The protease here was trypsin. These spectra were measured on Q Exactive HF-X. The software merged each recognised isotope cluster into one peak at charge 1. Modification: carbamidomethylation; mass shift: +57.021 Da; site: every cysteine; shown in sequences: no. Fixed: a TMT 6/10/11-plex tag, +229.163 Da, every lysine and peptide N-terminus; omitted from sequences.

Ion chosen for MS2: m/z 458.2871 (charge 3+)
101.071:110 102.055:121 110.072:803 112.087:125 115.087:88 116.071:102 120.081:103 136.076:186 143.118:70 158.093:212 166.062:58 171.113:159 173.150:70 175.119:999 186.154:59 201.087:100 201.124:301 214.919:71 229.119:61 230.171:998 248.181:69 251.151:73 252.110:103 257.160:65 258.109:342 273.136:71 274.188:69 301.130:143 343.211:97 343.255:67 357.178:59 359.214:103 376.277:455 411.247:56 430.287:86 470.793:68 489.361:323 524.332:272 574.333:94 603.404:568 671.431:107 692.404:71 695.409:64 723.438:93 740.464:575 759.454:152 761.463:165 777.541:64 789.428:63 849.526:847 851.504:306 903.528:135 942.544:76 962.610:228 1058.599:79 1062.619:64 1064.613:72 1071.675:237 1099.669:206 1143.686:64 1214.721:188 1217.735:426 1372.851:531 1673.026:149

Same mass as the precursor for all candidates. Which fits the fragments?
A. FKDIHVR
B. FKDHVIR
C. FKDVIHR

Select A (FKDIHVR). The b and y ions that match come to 7 for A, 3 for B and 3 for C.

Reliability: 95%
Peak identities: 110.072 imm H | 112.087 imm R-NH3 | 120.081 imm F | 158.093 y1-NH3 | 175.119 y1 | 230.171 tag ion | 257.160 y2-NH3 | 274.188 y2 | 411.247 y3 | 524.332 y4 | 723.438 int KDIH | 849.526 b3 | 962.610 b4 | 1071.675 a5 | 1099.669 b5 | 1372.851 precursor